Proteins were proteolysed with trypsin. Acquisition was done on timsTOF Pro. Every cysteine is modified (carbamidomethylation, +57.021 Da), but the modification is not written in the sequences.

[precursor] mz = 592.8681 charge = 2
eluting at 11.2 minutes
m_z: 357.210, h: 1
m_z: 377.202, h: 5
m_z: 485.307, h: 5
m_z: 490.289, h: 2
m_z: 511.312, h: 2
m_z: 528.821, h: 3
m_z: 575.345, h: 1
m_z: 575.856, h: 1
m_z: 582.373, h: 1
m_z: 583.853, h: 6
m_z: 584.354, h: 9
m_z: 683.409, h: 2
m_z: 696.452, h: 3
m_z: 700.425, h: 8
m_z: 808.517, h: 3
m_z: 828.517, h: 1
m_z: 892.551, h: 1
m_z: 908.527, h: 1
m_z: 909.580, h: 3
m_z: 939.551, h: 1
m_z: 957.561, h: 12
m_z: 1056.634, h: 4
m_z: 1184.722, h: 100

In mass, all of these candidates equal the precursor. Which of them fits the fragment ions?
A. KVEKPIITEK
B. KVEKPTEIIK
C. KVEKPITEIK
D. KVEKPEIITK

Final answer: A, KVEKPIITEK.

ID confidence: 0.99
What each peak is:
- y3, 377.202
- y4, 490.289
- y6, 700.425
- y7, 828.517
- y8, 957.561
- y9, 1056.634
- y9++, 528.821
- b3, 357.210
- b4, 485.307
- b7, 808.517
- b8, 909.580
- y6-NH3, 683.409
- y8-H2O, 939.551
- b8-NH3, 892.551
- precursor-H2O++, 583.853
- precursor-NH3++, 584.354
- precursor, 1184.722